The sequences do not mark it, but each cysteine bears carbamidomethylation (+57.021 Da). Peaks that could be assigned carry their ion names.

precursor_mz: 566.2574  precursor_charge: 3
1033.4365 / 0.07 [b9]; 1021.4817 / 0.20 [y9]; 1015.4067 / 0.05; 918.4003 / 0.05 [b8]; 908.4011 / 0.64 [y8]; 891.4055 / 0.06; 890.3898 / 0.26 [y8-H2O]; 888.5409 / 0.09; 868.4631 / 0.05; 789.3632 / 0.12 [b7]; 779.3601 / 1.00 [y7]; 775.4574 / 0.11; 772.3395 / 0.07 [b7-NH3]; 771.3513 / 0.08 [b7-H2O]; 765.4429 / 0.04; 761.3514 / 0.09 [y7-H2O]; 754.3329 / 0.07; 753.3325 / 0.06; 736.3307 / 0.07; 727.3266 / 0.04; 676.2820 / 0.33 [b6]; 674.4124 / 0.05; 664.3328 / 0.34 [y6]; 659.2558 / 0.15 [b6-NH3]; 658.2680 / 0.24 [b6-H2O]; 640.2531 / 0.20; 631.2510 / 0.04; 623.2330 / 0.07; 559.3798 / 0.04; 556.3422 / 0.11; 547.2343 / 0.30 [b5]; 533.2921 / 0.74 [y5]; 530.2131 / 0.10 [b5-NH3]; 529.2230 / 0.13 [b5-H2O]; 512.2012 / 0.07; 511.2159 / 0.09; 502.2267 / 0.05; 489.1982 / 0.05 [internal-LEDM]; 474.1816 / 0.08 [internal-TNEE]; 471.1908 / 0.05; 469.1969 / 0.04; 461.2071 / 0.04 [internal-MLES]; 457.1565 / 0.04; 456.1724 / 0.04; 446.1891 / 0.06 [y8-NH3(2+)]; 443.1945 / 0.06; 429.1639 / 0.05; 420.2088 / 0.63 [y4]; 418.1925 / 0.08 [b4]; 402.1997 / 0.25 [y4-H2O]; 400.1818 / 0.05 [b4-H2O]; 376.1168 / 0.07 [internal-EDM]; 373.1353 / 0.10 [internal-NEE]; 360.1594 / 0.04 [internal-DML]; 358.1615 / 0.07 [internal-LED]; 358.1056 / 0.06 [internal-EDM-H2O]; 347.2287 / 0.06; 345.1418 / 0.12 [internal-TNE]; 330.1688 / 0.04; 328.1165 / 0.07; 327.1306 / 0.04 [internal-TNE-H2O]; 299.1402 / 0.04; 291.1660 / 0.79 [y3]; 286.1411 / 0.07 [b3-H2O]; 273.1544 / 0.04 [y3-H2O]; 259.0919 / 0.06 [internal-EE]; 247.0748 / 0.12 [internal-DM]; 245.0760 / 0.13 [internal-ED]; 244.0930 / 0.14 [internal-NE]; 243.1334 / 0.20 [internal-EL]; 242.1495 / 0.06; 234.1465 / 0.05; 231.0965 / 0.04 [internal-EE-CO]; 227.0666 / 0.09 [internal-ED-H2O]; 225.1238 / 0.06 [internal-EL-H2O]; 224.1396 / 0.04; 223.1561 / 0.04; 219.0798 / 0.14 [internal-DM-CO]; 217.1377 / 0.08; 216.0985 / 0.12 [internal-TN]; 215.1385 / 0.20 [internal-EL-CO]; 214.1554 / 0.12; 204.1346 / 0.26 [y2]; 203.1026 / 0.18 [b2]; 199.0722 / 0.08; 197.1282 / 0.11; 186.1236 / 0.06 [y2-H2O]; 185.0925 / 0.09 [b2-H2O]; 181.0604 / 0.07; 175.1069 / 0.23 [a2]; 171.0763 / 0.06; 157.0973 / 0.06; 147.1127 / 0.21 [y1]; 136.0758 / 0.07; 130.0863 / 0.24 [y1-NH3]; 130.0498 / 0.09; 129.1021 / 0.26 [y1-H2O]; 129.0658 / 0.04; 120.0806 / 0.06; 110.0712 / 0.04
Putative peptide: TTTNEELEDMLESGK
Match confidence: near certain
Alternatives: n/a
Theoretical neutral mass: 1695.7509 Da
Intensity explained: 78%
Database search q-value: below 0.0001
Observed mass: 1695.750 Da
Order not fixed by the main ion series: T3-N4
Likely interfering peptide: QLITDLVISK (2+, m/z 565.34): y2 234.1465, b2 242.1495, y3 347.2287, y5 559.3798, y6 674.4124, y7 775.4574, y8 888.5409

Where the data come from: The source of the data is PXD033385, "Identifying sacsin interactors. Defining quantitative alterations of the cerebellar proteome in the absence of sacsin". The study covers Homo sapiens and Mus musculus. The digesting enzyme was trypsin. Fragmentation by HCD.